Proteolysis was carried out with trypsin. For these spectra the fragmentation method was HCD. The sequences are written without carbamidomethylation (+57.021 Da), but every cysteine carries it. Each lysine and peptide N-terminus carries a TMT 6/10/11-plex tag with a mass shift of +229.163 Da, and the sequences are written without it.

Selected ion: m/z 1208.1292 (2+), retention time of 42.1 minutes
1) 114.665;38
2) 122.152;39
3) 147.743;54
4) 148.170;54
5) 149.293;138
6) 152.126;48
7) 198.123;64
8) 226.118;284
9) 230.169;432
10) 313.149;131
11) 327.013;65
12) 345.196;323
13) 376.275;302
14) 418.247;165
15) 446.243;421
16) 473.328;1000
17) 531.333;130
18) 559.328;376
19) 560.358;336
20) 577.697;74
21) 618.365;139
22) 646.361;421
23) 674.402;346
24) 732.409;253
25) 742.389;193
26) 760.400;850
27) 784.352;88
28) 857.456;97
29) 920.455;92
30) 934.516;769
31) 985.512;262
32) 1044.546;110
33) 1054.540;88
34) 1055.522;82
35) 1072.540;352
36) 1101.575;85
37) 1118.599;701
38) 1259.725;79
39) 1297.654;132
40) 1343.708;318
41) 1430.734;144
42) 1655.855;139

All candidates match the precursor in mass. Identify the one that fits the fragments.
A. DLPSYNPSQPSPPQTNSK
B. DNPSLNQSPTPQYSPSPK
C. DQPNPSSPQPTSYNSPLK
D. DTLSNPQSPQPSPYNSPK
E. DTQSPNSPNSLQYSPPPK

Choice D (DTLSNPQSPQPSPYNSPK).

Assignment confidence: 99%
What each peak is:
198.12,int(PQ-28)
226.12,int(PQ)
230.17,intact tag
313.15,int(PQS)
345.20,b1
376.28,y1
418.25,a2
446.24,b2
473.33,y2
531.33,a3
559.33,b3
560.36,y3
618.37,a4
646.36,b4
674.40,y4
732.41,a5
742.39,b5-18
760.40,b5
857.46,b6
920.46,y15-17^2
934.52,y6
985.51,b7
1044.55,a8
1054.54,b8-18
1055.52,b8-17
1072.54,b8
1101.58,y8-17
1118.60,y8
1297.65,b10
1343.71,y10
1430.73,y11
1655.86,y13